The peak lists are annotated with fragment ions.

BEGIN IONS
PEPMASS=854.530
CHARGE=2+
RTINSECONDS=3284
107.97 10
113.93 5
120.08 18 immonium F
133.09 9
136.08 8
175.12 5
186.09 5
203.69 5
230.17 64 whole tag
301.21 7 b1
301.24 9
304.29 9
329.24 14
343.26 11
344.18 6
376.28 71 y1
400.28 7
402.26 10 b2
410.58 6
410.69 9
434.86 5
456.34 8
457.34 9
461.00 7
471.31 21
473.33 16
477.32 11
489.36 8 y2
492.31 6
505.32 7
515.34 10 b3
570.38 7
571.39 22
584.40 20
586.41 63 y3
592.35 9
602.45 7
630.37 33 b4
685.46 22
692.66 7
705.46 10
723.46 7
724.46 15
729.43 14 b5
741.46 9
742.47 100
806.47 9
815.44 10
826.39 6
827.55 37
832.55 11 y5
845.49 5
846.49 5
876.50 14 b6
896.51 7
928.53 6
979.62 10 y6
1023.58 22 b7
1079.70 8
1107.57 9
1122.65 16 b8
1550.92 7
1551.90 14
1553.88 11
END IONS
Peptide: [TMT6plex]-ATLDVFFVPLK[TMT6plex]
ID confidence: 99%
Modified residues: a TMT 6/10/11-plex tag on the N-terminus and a TMT 6/10/11-plex tag on K11; Molecular formula: C78[13C]8H136N14[15N]2O19; Backbone bonds with an ion: 10 of 10; Measured neutral mass: 1707.045 Da; Stretches of unproven order: none

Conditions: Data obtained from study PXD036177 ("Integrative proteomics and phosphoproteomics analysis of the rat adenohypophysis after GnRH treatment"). The sample derives from Rattus norvegicus. Proteolysis was carried out with trypsin. Recorded with HCD fragmentation (instrument: Q Exactive HF).